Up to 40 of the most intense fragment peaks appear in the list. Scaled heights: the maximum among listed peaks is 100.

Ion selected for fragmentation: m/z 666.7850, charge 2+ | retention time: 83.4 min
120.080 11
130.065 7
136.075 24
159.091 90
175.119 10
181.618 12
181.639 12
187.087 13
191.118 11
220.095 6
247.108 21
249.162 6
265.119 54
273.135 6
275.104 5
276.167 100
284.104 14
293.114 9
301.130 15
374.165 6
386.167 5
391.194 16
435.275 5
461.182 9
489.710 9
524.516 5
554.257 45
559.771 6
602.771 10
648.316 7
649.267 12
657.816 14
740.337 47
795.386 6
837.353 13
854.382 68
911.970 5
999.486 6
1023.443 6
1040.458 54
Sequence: EYWNWYDTR (prob. 0.99)
Theoretical neutral mass: 1331.5571 Da | Error: -1.2 ppm | Explained intensity: 73% | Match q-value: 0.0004 | Neutral mass: 1331.555 Da | Order not fixed by the main ion series: E1-Y2
Explained peaks:
ion	m/z
Y immonium	136.075
W immonium	159.091
y1+	175.119
a2+	265.119
int WN-CO	273.135
b2-H2O+	275.104
y2+	276.167
b2+	293.114
int WN	301.130
y3-NH3+	374.165
y3+	391.194
b3-H2O+	461.182
y4+	554.257
y5+	740.337
y6-NH3+	837.353
y6+	854.382
y7+	1040.458

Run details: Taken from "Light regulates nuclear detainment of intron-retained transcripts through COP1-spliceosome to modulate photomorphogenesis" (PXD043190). The biological material was derived from Arabidopsis thaliana. The digestion used trypsin. Recorded with HCD fragmentation (instrument: Orbitrap Fusion).